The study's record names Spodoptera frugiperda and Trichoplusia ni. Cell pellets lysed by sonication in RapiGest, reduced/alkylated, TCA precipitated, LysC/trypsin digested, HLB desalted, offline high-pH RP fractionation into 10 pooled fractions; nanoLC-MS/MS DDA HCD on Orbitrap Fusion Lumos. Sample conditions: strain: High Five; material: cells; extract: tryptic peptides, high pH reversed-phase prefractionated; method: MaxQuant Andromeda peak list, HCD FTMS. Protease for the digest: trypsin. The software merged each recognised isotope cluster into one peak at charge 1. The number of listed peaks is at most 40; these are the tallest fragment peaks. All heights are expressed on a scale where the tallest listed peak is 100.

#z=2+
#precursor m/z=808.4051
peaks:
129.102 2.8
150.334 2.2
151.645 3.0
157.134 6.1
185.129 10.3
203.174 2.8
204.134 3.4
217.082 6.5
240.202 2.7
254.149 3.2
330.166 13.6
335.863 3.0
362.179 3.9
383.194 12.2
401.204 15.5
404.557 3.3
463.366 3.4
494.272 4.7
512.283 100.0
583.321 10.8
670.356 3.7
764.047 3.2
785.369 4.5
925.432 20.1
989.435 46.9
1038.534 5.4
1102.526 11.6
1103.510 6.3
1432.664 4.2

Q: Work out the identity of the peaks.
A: 129.102: y(1)-H2O, 157.134: a(2), 185.129: b(2), 204.134: y(2), 217.082: int. SE, 254.149: b(3)-H2O, 330.166: int. ISE, 383.194: b(4)-H2O, 401.204: b(4), 512.283: y(6), 583.321: y(7), 670.356: y(8), 925.432: y(11)-CH4SO, 989.435: y(11), 1102.526: y(12)

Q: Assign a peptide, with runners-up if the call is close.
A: AISELLGM(+15.99)DSAPGPGGK
Estimated confidence: 99%